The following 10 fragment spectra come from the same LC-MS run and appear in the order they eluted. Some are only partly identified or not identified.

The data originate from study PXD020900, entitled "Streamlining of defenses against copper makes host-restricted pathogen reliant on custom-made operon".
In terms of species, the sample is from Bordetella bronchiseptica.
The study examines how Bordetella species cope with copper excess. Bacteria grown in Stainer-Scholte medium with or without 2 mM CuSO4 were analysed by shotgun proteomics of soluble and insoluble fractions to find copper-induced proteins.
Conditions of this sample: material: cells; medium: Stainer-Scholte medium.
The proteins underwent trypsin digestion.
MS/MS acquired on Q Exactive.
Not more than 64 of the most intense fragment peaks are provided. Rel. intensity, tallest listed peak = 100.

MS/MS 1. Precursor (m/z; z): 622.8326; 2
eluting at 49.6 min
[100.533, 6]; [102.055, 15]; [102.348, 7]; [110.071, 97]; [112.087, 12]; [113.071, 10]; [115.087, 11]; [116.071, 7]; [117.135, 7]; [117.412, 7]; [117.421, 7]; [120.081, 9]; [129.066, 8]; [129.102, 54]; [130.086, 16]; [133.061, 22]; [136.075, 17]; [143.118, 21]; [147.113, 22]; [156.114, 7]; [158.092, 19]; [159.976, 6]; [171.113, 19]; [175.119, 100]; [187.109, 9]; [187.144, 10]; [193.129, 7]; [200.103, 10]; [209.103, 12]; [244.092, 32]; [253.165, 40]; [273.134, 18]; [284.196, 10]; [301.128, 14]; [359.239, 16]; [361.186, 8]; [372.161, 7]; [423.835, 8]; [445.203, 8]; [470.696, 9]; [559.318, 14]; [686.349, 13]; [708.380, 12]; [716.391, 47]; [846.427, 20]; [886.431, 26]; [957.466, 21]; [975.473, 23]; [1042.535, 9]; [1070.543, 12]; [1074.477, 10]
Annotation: immonium E at 102.055; immonium R-NH3 at 112.087; y(1)-NH3 at 158.092; y(1) at 175.119; b(2)-NH3 at 253.165; y(3) at 359.239; y(5) at 559.318; b(6) at 686.349; y(8) at 846.427; b(8) at 886.431; b(9) at 957.466; y(9) at 975.473; b(10) at 1070.543
Possible identities:
  LRESAEAEAIR (prob. 99%)

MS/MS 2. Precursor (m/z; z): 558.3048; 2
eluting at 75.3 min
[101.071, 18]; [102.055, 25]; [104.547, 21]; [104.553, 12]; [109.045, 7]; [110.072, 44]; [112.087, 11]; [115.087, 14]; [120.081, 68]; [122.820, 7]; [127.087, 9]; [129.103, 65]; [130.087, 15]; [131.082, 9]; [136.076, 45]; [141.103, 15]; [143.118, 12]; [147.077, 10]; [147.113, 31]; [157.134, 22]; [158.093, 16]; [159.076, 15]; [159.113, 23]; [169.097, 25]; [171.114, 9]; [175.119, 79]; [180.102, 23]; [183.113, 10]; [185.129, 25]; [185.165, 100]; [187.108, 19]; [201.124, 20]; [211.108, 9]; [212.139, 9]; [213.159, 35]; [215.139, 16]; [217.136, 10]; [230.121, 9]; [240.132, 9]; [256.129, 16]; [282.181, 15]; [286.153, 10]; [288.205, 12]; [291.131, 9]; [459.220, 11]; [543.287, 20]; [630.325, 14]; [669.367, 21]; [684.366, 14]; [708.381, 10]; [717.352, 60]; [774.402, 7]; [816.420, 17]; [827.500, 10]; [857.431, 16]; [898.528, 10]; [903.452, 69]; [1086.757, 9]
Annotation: immonium E at 102.055; immonium R-NH3 at 112.087; y(1)-NH3 at 158.093; y(1) at 175.119; a(2) at 185.165; b(2) at 213.159; internal PAA at 240.132; internal SPA at 256.129; b(3)-H2O at 282.181; y(2)-H2O at 286.153; y(5) at 543.287; y(6) at 630.325; y(7) at 717.352; y(8) at 816.420; y(9) at 903.452
Possible identities:
  LVSVSSPAAER (prob. 99%)

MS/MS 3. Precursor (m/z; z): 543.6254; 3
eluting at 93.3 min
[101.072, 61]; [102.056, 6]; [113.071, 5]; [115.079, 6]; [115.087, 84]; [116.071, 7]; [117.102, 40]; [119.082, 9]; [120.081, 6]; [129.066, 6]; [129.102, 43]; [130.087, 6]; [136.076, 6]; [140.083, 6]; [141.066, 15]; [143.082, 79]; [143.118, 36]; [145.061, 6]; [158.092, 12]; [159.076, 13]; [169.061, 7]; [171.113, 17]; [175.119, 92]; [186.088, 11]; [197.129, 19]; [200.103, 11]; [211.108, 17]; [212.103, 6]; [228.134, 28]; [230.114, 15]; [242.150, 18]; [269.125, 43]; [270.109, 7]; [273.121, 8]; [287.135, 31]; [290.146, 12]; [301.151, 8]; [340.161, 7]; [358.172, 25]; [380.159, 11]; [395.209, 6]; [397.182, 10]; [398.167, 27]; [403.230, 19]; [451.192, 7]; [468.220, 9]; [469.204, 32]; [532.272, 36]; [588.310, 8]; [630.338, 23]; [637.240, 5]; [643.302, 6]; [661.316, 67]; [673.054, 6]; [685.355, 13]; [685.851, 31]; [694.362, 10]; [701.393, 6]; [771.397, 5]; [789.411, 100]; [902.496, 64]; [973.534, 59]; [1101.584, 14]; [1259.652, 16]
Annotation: immonium Q at 101.072; immonium E at 102.056; a(2) at 115.087; internal GT-H2O at 141.066; b(2) at 143.082; internal AV-CO at 143.118; y(1)-NH3 at 158.092; internal GT at 159.076; internal AV at 171.113; y(1) at 175.119; internal QG at 186.088; internal QA at 200.103; internal TQ-H2O at 212.103; internal VQ at 228.134; internal TQ at 230.114; b(3) at 242.150; internal QGT-H2O at 269.125; y(2)-NH3 at 273.121; internal QGT at 287.135; y(2) at 290.146; internal TQA at 301.151; internal GTQA at 358.172; y(6)++ at 395.209; y(3) at 403.230; y(4) at 532.272; y(11)++ at 630.338; y(5)-H2O at 643.302; y(5) at 661.316; y(12)-H2O++ at 685.355; y(12)-NH3++ at 685.851; y(12)++ at 694.362; y(6)-H2O at 771.397; y(6) at 789.411; y(7) at 902.496; y(8) at 973.534; y(9) at 1101.584; y(11) at 1259.652
Possible identities:
  AAVQGTQAIKEEIDR (prob. 99%)

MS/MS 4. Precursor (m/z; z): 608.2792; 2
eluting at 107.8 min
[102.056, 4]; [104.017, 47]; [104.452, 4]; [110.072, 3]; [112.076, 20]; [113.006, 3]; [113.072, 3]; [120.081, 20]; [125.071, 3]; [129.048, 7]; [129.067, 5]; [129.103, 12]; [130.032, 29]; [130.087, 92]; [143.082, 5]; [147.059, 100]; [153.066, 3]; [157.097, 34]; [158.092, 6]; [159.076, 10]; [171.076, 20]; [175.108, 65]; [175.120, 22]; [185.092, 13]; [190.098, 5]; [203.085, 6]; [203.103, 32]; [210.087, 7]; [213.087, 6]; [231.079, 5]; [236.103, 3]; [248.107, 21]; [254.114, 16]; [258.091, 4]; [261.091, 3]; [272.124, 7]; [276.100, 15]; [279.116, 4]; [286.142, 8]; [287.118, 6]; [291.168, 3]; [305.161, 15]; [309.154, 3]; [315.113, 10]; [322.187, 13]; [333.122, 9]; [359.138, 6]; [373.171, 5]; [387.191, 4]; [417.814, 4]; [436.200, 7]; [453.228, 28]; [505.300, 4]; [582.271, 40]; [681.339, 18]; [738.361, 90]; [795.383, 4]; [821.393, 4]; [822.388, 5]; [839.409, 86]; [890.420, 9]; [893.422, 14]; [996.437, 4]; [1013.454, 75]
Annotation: immonium F at 120.081; y(1)-NH3 at 158.092; y(1) at 175.120; a(2) at 248.107; b(2)-H2O at 258.091; b(2) at 276.100
Possible identities:
  QM[Oxidation]LM[Oxidation]VSGFDR (prob. 55%)

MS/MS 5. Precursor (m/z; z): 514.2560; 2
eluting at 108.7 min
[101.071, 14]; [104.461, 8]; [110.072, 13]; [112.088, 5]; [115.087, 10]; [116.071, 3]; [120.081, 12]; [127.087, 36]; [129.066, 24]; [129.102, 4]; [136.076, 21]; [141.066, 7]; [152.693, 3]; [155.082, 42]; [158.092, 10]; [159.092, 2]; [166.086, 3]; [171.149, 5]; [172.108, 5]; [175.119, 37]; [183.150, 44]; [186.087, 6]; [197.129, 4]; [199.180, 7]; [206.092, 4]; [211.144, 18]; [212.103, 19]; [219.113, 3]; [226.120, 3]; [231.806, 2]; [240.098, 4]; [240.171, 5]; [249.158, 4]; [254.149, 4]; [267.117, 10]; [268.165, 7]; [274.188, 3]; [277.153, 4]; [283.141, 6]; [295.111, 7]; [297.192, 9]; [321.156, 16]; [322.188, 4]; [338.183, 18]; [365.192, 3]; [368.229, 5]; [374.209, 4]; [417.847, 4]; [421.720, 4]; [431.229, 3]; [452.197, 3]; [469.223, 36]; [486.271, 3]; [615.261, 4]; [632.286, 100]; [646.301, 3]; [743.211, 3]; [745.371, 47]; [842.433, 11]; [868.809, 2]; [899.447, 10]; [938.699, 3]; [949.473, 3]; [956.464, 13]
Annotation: a(2) at 101.071; immonium R-NH3 at 112.088; internal GP-CO at 127.087; b(2) at 129.066; immonium Y at 136.076; internal GP at 155.082; a(3) at 158.092; y(1) at 175.119; internal PL-CO at 183.150; b(3) at 186.087; internal PL at 211.144; internal GGP at 212.103; internal LY-CO at 249.158; internal YM-CO at 267.117; internal GPL at 268.165; internal LY at 277.153; b(4) at 283.141; internal YM at 295.111; y(2)-NH3 at 321.156; y(2) at 338.183; internal PLY at 374.209; y(6)++ at 421.720; internal GPLY at 431.229; y(3)-NH3 at 452.197; y(3) at 469.223; y(4)-NH3 at 615.261; y(4) at 632.286; y(5) at 745.371; y(6) at 842.433; y(7) at 899.447; y(8) at 956.464
Possible identities:
  AGGPLYMYR (prob. 99%)

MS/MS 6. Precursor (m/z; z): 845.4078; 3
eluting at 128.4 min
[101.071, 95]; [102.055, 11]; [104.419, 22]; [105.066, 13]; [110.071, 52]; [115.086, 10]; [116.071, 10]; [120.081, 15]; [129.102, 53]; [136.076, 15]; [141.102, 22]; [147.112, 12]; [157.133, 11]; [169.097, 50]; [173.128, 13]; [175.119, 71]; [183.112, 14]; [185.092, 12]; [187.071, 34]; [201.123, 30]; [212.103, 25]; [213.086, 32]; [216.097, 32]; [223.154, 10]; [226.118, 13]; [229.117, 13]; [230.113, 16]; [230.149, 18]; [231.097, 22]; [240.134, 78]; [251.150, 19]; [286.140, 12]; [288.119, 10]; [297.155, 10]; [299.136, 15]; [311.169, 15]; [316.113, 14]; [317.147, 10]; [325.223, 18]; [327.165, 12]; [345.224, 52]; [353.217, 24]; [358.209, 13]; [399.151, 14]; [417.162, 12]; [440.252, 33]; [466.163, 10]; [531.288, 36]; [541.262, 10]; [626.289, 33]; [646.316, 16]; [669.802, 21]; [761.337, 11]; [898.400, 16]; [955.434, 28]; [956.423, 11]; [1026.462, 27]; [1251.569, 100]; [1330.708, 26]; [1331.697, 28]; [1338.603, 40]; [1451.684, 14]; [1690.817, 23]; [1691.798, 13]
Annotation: immonium Q at 101.071; immonium E at 102.055; immonium H at 110.071; a(2) at 173.128; y(1) at 175.119; b(2)-H2O at 183.112; b(2) at 201.123; internal PAA at 240.134; internal GEV at 286.140; internal TEG at 288.119; internal PQA at 297.155; internal SQT-H2O at 299.136; b(3)-H2O at 311.169; internal EGE at 316.113; internal SQT at 317.147; y(3) at 345.224; internal PAAL at 353.217; internal TEGE at 417.162; internal PAALS at 440.252; y(5) at 531.288; b(5)-H2O at 541.262; y(12)++ at 626.289; y(6) at 646.316; y(13)++ at 669.802; y(7) at 761.337; y(8) at 898.400; y(10) at 1026.462; y(12) at 1251.569; y(13) at 1338.603; y(14) at 1451.684; y(17) at 1690.817
Possible identities:
  LSQTEGEVPAALSPQAGHDDADAVR (prob. 99%)

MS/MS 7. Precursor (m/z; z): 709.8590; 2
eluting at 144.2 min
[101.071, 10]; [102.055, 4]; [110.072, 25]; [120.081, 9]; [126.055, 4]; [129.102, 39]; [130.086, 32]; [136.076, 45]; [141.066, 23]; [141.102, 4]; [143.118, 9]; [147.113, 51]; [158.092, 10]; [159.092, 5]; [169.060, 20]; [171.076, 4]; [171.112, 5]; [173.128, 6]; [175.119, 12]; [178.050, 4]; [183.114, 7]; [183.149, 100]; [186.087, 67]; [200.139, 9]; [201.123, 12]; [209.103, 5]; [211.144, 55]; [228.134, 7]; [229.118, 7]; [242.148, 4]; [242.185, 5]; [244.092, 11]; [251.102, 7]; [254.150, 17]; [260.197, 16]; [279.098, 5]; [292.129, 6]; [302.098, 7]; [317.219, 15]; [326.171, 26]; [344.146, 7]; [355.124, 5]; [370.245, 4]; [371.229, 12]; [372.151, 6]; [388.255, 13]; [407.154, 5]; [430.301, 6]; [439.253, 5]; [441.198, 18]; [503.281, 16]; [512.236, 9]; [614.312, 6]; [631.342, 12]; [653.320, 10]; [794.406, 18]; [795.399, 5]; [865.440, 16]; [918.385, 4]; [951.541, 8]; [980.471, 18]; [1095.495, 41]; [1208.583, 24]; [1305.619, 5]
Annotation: immonium Q at 101.071; y(1)-H2O at 129.102; y(1)-NH3 at 130.086; immonium Y at 136.076; y(1) at 147.113; a(2) at 183.149; internal LD-CO at 201.123; b(2) at 211.144; internal LD at 229.118; internal QL at 242.148; y(2)-H2O at 242.185; internal QD at 244.092; y(2) at 260.197; internal YQ at 292.129; internal DDA at 302.098; internal PLD at 326.171; internal LDD at 344.146; y(3)-H2O at 370.245; y(3)-NH3 at 371.229; internal QDQ at 372.151; y(3) at 388.255; internal YQD at 407.154; b(4) at 439.253; internal PLDD at 441.198; y(4) at 503.281; internal PLDDA at 512.236; y(5)-NH3 at 614.312; y(5) at 631.342; y(11)++ at 653.320; y(6) at 794.406; y(7) at 865.440; y(8) at 980.471; y(9) at 1095.495; y(10) at 1208.583; y(11) at 1305.619
Possible identities:
  LPLDDAYQDQLK (prob. 99%)

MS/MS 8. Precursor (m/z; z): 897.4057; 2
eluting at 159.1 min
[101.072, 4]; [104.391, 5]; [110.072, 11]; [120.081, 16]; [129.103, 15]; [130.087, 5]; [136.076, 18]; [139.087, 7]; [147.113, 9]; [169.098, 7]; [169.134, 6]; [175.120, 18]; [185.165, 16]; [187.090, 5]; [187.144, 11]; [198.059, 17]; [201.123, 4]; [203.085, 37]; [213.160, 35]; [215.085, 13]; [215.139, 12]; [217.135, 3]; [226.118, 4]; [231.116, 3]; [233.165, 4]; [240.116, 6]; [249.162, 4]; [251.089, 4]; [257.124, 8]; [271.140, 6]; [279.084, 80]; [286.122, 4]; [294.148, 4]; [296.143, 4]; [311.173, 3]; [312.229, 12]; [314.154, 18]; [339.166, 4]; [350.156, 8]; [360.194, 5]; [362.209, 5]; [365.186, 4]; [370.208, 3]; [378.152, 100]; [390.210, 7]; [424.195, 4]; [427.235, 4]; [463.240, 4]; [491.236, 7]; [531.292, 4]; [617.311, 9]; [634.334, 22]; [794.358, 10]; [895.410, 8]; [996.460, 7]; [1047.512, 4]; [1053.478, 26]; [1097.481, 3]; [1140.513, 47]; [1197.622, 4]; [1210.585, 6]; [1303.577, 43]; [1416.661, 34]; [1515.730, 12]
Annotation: immonium Q at 101.072; immonium F at 120.081; immonium Y at 136.076; y(1) at 175.120; internal VL-CO at 185.165; internal VL at 213.160; b(2)-CH4SO at 215.085; a(2) at 251.089; b(2) at 279.084; b(3)-CH4SO at 314.154; a(3) at 350.156; internal M[Oxidation]VL at 360.194; b(3) at 378.152; y(3) at 390.210; a(4) at 463.240; b(4) at 491.236; y(5)-NH3 at 617.311; y(5) at 634.334; y(6) at 794.358; y(7) at 895.410; y(8) at 996.460; y(9) at 1053.478; y(10) at 1140.513; y(11) at 1303.577; y(12) at 1416.661; y(13) at 1515.730
Possible identities:
  MM[Oxidation]VLYSGTTC[Carbamidomethyl]PFSQR (prob. 50%)
  M[Oxidation]MVLYSGTTC[Carbamidomethyl]PFSQR (prob. 50%)
Same sequence; the site is what is uncertain.

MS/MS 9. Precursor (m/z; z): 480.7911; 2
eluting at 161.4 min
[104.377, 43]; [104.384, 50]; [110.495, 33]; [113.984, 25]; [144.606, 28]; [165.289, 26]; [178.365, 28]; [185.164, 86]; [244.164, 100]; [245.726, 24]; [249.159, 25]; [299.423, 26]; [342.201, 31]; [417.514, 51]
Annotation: a(2) at 185.164; y(2) at 244.164; internal LDL at 342.201
Possible identities:
  LVLDLYPK (prob. 60%)

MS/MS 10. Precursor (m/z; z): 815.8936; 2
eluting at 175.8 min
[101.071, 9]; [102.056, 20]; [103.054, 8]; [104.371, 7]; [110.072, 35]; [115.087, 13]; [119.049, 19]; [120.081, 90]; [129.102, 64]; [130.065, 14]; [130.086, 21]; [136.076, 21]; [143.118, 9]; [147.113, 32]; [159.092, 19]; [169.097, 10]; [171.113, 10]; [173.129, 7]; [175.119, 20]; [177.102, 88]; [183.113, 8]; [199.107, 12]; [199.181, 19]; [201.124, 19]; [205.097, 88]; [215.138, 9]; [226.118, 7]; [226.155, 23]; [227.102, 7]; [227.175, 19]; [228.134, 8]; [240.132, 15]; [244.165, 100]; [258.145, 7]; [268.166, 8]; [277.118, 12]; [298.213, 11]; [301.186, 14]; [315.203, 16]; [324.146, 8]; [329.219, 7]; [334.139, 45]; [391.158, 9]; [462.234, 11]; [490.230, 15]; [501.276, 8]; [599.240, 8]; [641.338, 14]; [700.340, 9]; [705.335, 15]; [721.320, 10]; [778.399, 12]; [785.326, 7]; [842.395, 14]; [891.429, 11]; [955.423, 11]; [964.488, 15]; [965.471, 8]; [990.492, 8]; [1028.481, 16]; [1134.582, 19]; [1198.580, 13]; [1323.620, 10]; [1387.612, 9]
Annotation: immonium E at 102.056; immonium H at 110.072; immonium F at 120.081; y(1)-H2O at 129.102; y(1)-NH3 at 130.086; internal GI-CO at 143.118; y(1) at 147.113; immonium W at 159.092; internal AP at 169.097; internal GI at 171.113; a(2) at 177.102; b(2) at 205.097; y(2)-H2O at 226.155; y(2) at 244.165; internal FE at 277.118; y(3) at 315.203; internal WH at 324.146; b(3) at 334.139; a(5) at 462.234; b(5) at 490.230; y(4) at 501.276; y(6)-CH4SO at 641.338; y(6) at 705.335; y(7)-CH4SO at 778.399; y(7) at 842.395; b(9)-H2O at 965.471; y(8) at 1028.481; y(10)-CH4SO at 1134.582; y(10) at 1198.580; b(12)-CH4SO at 1323.620; b(12) at 1387.612
Possible identities:
  GFEVGIWHGM[Oxidation]WAPK (prob. 99%)